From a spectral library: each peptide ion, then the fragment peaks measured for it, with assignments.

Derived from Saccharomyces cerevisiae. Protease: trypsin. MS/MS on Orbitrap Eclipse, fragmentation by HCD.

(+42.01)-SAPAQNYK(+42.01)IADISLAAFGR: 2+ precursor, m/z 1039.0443
175.119,0.07 "y1"|176.550,0.05|181.560,0.32|181.571,0.37|188.140,0.06|
232.141,0.09 "y2"|256.203,0.06|259.259,0.06|294.953,1.00|297.157,0.27 "int. PAQ"|
298.140,0.07 "b3"|379.210,0.13 "y3"|387.730,0.07|411.199,0.15 "int. PAQN"|429.478,0.06|
450.248,0.11 "y4"|471.232,0.06|517.923,0.11|521.283,0.11 "y5"|525.637,0.06|
574.262,0.08 "int. PAQNY"|611.279,0.06 "b6"|614.447,0.06|721.402,0.12 "y7"|733.528,0.09|
834.484,0.15 "y8"|943.703,0.07|949.509,0.15 "y9"|1020.547,0.40 "y10"|1133.630,0.33 "y11"|
1303.743,0.16 "y12"|1304.735,0.19 "y12+i"|1466.814,0.19 "y13"|1580.851,0.19 "y14"
Probability correct: 99%

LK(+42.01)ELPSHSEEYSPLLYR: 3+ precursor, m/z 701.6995
173.093,0.04|175.120,0.14 "y1"|181.566,0.09|191.118,0.06|199.181,0.39 "int. LL-CO"|
215.140,0.06 "int. EL-CO"|219.114,0.06|225.099,0.06 "int. SH"|227.177,0.25 "int. LL"|228.135,0.06|
232.142,0.19|243.135,0.03 "int. EL"|267.171,0.06 "b2-NH3"|272.162,0.05 "int. K(+42.01)E-CO"|276.136,0.22|
284.198,0.39 "b2"|299.173,0.05|300.157,0.13 "int. K(+42.01)E"|304.142,0.03 "int. PSH-H2O"|320.162,0.05|
322.153,0.04 "int. PSH"|331.207,0.06 "y5^2"|337.189,0.06|338.184,0.09 "y2"|347.170,0.11|
374.245,0.07|409.185,0.04 "int. PSHS"|413.241,0.33 "b3"|421.724,0.04|448.221,0.15|
451.268,0.08 "y3"|476.212,0.12|518.274,0.04|518.758,0.05|526.325,0.05 "b4"|
538.228,0.05 "int. PSHSE"|561.306,0.05|564.279,0.04|564.353,0.07 "y4"|573.338,0.04|
585.265,0.12|588.788,0.05|589.295,0.18|596.798,0.04 "b10^2"|651.314,0.05|
661.406,0.42 "y5"|667.271,0.09 "int. PSHSEE"|688.338,0.06 "y11-H2O^2"|688.840,0.08 "y11-H2O^2+i"|697.343,0.24 "y11^2"|
706.393,0.04|713.332,0.03 "b12-NH3^2"|717.355,0.23|730.847,0.05|731.341,0.06|
731.853,0.05 "y12-H2O^2"|740.859,0.08 "y12^2"|745.383,0.04|748.438,0.31 "y6"|750.434,0.04|
771.377,0.04|780.377,0.19 "y13-H2O^2"|789.386,0.67 "y13^2"|823.958,0.04|830.333,0.04|
836.922,0.05 "y14-H2O^2"|842.439,1.00|845.928,0.24 "y14^2"|860.397,0.04|883.431,0.03|
884.420,0.05|887.459,0.06|892.438,0.05|901.443,0.23 "y15-H2O^2"|909.398,0.04|
910.449,0.18 "y15^2"|911.498,0.23 "y7"|944.482,0.38|955.523,0.13|958.462,0.27|
995.503,0.21 "y16^2"|1015.520,0.34|1029.499,0.22|1036.509,0.11|1040.545,0.24 "y8"|
1060.513,0.05|1061.513,0.05|1083.581,0.05|1160.565,0.04|1162.588,0.12|
1169.587,0.26 "y9"|1176.568,0.31|1178.582,0.33|1192.589,0.06 "b10"|1238.612,0.05 "y10-H2O"|
1256.620,0.57 "y10"|1271.642,0.05|1393.679,0.07 "y11"|1480.714,0.10 "y12"|1577.767,0.13 "y13"
Probability correct: 99%